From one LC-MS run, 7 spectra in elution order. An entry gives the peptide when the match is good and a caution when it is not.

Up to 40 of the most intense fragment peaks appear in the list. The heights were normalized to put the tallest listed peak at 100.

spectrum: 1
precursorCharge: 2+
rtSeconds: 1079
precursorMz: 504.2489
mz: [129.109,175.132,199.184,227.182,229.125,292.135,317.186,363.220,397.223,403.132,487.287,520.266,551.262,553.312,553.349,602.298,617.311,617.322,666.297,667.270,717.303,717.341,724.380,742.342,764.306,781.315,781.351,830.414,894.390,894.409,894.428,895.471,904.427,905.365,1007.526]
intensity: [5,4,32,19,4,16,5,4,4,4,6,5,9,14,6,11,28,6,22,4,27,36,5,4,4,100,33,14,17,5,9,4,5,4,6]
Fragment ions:
m/z 317.186: y3
m/z 551.262: y5
m/z 666.297: y6
m/z 781.315: y7
m/z 894.390: y8
m/z 227.182: b2
m/z 229.125: y2-17
m/z 602.298: y6-64
m/z 764.306: y7-17
m/z 199.184: a2
Best hit: LLDDSM(ox)AAR
Assignment confidence: very likely, 85%
Mods: oxidation on M6 | Measured neutral mass: 1006.483 Da

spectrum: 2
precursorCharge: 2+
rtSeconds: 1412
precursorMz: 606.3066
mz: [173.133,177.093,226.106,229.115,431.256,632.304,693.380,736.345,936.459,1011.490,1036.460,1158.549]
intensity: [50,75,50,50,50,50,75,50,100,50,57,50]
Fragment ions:
m/z 177.093: y2
m/z 632.304: y6
m/z 1011.490: y9
m/z 693.380: b6
m/z 936.459: b8
m/z 173.133: a2
Best hit: SLNQHINEVSA
Assignment confidence: very likely, 90%
Mods: none | Measured neutral mass: 1210.599 Da

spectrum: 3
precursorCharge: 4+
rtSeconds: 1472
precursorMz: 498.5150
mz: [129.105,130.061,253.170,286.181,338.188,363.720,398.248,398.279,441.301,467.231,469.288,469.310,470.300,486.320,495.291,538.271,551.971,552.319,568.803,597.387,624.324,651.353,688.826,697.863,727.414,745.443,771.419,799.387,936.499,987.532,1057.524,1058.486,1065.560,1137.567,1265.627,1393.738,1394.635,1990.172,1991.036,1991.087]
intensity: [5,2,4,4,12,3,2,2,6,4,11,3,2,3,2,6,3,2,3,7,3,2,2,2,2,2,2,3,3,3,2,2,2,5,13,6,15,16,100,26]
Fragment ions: none made
Best hit: no confident match
Measured neutral mass: 1990.031 Da

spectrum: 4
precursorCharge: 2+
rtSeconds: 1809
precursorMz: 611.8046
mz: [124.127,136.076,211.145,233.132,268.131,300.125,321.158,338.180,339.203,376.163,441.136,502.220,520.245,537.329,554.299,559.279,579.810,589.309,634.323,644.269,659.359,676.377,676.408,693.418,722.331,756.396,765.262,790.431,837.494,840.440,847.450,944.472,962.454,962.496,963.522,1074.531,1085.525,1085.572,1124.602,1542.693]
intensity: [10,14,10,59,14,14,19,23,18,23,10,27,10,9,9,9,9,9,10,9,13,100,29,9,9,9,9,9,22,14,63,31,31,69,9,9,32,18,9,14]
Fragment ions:
m/z 338.180: y2
m/z 676.377: y5
m/z 790.431: y6
m/z 847.450: y7
m/z 962.454: y8
m/z 376.163: b3
m/z 644.269: b6
m/z 321.158: y2-17
m/z 659.359: y5-17
m/z 944.472: y8-18
m/z 233.132: a2
m/z 211.145: PL internal
m/z 339.203: PLQ internal
m/z 136.076: immonium Y
Best hit: M(ox)IDGNPLQYR
Assignment confidence: very likely, 85%
Mods: oxidation on M1 | Measured neutral mass: 1221.595 Da

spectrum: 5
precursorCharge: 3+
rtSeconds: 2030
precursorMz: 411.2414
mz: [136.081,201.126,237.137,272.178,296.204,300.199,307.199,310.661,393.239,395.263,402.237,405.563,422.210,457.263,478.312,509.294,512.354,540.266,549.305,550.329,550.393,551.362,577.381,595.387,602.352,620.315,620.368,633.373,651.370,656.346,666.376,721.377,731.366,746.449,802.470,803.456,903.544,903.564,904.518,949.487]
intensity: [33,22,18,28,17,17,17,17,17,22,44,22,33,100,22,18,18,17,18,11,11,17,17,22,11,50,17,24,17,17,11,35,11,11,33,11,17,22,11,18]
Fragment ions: none made
Best hit: not identified
Measured neutral mass: 1230.702 Da

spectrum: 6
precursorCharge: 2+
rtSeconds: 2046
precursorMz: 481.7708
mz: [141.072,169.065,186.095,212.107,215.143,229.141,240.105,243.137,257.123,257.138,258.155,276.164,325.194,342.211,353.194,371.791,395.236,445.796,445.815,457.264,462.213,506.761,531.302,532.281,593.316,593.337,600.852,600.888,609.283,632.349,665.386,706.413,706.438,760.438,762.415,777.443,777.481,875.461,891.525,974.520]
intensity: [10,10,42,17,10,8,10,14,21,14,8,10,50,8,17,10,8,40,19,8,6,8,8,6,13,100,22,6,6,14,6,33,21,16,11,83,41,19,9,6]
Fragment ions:
m/z 276.164: y2
m/z 593.337: y5
m/z 706.413: y6
m/z 777.443: y7
m/z 891.525: y8
m/z 186.095: b2
m/z 257.123: b3
m/z 258.155: y2-18
m/z 760.438: y7-17
m/z 169.065: b2-17
m/z 240.105: b3-17
m/z 353.194: b4-17
Best hit: ANALLGFEK
Assignment confidence: very likely, 90%
Mods: none | Measured neutral mass: 961.527 Da

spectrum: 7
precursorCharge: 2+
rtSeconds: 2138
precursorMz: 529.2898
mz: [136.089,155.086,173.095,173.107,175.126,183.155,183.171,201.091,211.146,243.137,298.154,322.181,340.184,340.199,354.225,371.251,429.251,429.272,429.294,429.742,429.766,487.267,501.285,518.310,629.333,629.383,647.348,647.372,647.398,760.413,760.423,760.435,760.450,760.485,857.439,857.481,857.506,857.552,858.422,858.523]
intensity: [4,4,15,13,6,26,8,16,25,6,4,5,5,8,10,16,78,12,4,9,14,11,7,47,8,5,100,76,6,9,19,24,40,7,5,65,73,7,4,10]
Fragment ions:
m/z 175.126: y1
m/z 371.251: y3
m/z 518.310: y4
m/z 647.348: y5
m/z 760.435: y6
m/z 857.481: y7
m/z 429.251: y7^2
m/z 201.091: b2
m/z 354.225: y3-17
m/z 501.285: y4-17
m/z 629.333: y5-18
m/z 173.095: a2
m/z 211.146: PI internal
m/z 243.137: IE internal
m/z 322.181: EPI-18 internal
m/z 340.184: EPI internal
Best hit: AEPIEFPVR
Assignment confidence: near certain, 98%
Mods: none | From protein: Transmembrane 9 superfamily member (LOC100285157, A0A1D6HIR5) | Residues: 487-495 | Organism: Zea mays | Measured neutral mass: 1056.565 Da

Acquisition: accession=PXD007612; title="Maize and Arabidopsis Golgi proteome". Species in the dataset: Arabidopsis thaliana and Zea mays. The sample was digested using trypsin. Analysis was carried out on TripleTOF 5600.